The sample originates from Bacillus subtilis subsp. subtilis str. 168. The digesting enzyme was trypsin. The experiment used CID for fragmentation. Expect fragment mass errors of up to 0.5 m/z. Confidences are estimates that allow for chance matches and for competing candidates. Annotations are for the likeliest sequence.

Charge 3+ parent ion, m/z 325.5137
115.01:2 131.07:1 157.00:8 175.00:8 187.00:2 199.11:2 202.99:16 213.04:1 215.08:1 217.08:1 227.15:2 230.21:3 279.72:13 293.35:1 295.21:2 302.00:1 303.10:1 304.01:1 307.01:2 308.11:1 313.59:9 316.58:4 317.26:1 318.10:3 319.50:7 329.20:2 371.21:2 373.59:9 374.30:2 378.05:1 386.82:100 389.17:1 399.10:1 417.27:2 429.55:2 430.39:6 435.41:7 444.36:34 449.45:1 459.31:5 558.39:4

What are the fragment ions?
mz,ion
459.31,y4
230.21,y4^2
558.39,y5
279.72,y5^2
386.82,y7^2
444.36,y8^2
202.99,b2
318.10,b3
435.41,y8-18^2
175.00,a2

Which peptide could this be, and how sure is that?
SDDVVGRVK, very strong, 99%

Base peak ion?
The ion observed at m/z 386.82 is y7^2. It represents the last 7 residues (DVVGRVK), charge 2+.

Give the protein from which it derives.
DNA-directed RNA polymerase subunit beta (rpoB, P37870), residues 1100 to 1108.

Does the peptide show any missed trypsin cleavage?
1 missed: after R7.